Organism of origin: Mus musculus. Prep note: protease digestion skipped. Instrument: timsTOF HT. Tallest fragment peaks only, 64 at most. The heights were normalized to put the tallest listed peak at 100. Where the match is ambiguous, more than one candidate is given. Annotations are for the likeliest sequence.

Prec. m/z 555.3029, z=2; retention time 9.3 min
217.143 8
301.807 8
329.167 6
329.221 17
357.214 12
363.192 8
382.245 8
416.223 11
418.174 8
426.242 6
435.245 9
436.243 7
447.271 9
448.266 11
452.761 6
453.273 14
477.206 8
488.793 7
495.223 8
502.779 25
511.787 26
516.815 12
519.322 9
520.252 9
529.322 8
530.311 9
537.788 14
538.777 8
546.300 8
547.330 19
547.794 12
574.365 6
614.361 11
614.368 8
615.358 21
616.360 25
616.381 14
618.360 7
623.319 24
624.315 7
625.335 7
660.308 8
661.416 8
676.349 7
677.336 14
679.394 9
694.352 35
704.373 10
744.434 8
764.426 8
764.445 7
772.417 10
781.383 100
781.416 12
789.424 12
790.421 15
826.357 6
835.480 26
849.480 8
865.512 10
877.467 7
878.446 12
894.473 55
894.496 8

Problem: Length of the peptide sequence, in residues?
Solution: It has 11 residues.

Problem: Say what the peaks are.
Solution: 781.383 (y8), 894.473 (y9), 694.352 (y7), 511.787 (y10^2+), 502.779 (b10^2+), 623.319 (y6), 329.221 (b3), 677.336 (y7-NH3), 495.223 (y5), 744.434 (b7-H2O), 546.300 (parent-H2O^2+), 477.206 (y5-H2O), 676.349 (y7-H2O)

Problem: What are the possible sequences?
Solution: SKLSAKFGGQS
Probability: 99%
Alternative assignments: -